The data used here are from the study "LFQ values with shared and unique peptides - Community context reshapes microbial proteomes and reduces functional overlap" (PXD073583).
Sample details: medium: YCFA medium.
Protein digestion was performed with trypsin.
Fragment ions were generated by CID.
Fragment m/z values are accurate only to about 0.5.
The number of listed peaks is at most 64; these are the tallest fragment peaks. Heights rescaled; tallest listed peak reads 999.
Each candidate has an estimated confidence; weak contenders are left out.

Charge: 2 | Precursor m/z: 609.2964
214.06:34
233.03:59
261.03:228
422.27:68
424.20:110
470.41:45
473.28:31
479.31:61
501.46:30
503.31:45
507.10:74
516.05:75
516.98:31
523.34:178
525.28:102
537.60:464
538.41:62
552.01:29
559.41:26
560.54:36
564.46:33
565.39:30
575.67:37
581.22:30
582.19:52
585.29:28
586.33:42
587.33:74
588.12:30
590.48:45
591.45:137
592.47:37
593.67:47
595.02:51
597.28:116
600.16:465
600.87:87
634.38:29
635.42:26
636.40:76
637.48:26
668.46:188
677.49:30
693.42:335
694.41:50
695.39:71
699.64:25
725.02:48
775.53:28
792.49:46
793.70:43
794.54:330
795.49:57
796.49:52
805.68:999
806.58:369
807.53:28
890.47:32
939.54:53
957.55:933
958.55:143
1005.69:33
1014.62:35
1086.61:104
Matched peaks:
422.27	y4
523.34	y5
636.40	y6
693.42	y7
794.54	y8
957.55	y9
479.31	y9++
1086.61	y10
261.03	b2
424.20	b3
525.28	b4
582.19	b5
695.39	b6
1014.62	b9
939.54	y9-H2O
600.16	parent-H2O++
637.48	y6 M+1
694.41	y7 M+1
795.49	y8 M+1
958.55	y9 M+1
Candidate: MEYTGITFAGK, 0.99
Elemental formula: C55H84N12O17S | Calculated monoisotopic mass: 1216.5798 Da | Error: -1.3 ppm | Share of listed intensity explained: 48% | Cleavages seen: 8 of 10 | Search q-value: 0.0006 | Source protein: Fe-S cluster assembly protein SufB (SAMN02745229_02505, A0A1M5ZP73) | Position in protein: 318-328 | Measured neutral mass: 1216.578 Da | Residues whose order the peaks leave open: F8-A9, G10-K11